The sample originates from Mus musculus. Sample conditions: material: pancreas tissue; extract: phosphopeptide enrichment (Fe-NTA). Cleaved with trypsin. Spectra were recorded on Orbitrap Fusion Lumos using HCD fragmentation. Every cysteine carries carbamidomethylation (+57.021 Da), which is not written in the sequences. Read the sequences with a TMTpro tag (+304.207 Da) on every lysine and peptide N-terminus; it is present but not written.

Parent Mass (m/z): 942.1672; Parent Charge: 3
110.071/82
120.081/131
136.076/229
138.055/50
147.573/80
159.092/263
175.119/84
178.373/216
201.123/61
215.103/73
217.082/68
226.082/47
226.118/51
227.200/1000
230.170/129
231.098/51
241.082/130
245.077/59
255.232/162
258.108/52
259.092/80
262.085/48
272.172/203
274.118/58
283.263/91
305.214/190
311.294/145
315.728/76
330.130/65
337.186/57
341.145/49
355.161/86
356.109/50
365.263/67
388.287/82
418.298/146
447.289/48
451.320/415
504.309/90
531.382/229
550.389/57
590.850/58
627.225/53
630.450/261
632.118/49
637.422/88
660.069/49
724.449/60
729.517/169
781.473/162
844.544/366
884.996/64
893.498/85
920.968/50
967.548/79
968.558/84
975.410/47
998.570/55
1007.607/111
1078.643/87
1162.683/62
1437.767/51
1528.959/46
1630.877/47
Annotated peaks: y1 +K (451.320) | y2 +V (550.389) | y3 +S (637.422) | y4 +S (724.449) | y5 +G (781.473) | y6 +W (967.548) | b1 +L (418.298) | b2 +L (531.382) | b3 +V (630.450) | b4 +V (729.517) | b5 +D (844.544) | b6 +Y (1007.607) | b7 +A (1078.643) | imm Y (136.076) | imm W (159.092) | cleaved tag (305.214) | y6 13C (968.558)
Sequence: LLVVDYATCSSASWWGSSVK [firm]
Theoretical neutral mass: 2823.4762 Da
Intensity explained: 40%
Bond coverage: 13 of 19
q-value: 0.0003